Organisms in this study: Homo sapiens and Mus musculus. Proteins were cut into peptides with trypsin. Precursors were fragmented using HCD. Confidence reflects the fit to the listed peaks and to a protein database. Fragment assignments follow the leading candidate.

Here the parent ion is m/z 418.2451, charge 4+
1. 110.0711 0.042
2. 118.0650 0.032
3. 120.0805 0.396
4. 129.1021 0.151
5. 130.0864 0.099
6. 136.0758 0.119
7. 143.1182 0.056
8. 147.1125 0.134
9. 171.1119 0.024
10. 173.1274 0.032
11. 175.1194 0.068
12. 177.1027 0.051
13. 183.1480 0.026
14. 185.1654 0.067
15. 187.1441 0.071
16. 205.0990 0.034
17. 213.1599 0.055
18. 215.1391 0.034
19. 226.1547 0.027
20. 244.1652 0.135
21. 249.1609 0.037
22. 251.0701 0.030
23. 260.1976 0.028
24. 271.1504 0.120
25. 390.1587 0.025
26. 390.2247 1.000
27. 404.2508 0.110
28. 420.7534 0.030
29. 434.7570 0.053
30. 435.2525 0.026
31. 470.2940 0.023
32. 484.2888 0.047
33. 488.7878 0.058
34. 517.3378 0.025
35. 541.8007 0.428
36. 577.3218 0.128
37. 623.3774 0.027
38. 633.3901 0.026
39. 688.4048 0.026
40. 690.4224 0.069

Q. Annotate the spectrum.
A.
| m/z | ion |
|---|---|
| 541.8007 | b9 2+ |
| 129.1021 | y1-H2O |
| 147.1125 | y1 |
| 577.3218 | b10 2+ |
| 404.2508 | y4 |
| 130.0864 | y1-NH3 |
| 434.7570 | b7 2+ |
| 484.2888 | b8 2+ |
| 260.1976 | y2 |
| 517.3378 | y5 |

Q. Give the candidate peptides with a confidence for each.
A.
* REVERVVVDALSGLK | secure

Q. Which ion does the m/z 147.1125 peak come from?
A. That peak, m/z 147.1125, is y1: the last residue (K), charge 1+.

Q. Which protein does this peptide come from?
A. Creatine kinase U-type, mitochondrial (CKMT1A, P12532, Homo sapiens), residues 185 to 199; the same sequence is also encoded elsewhere (other genes: 1).

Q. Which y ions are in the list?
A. y1, y2, y4 and y5.